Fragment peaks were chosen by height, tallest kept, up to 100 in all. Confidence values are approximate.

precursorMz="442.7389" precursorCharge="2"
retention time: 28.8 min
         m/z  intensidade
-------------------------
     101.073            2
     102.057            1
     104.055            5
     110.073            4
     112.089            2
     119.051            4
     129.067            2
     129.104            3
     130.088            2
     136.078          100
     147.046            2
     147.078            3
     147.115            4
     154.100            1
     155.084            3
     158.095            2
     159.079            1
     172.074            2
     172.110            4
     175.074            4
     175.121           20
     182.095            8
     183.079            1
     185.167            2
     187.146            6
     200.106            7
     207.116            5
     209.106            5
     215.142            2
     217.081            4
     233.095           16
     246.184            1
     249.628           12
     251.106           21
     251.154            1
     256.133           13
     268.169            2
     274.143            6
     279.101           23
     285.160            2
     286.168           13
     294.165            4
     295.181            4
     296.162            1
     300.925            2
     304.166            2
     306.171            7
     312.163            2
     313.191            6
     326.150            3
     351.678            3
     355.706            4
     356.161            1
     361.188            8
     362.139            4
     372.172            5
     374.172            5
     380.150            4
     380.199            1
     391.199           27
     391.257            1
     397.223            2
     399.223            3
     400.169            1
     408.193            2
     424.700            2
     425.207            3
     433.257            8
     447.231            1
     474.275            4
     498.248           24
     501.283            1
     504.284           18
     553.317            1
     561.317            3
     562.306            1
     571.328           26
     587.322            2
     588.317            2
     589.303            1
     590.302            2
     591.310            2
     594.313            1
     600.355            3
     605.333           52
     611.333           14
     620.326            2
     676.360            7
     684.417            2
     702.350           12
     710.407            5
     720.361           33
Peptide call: SSVIHADR
Posterior probability: 99%
Other candidates: none
Calculated mass: 883.4512 Da; Matched intensity: 20%; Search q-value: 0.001; Measured neutral mass: 883.463 Da; Residues whose order the peaks leave open: A6-D7
Peak identities: y4+ = 498.248; y1+ = 175.121; y5+ = 611.333; b3-H2O+ = 256.133; y4++ = 249.628; y3+ = 361.188; y5++ = 306.171; b3+ = 274.143; y6+ = 710.407; b2+ = 175.074; Imm-H = 110.073; y6++ = 355.706; y7++ = 399.223; a2+ = 147.078; y1-NH3+ = 158.095; Imm-R-NH3 = 112.089; y5-NH3+ = 594.313

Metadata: Recorded for this sample: material: bacterial cells; medium: meat simulation medium; time: exponential growth phase. The protease used was trypsin. MS/MS on Q Exactive HF-X, fragmentation by HCD.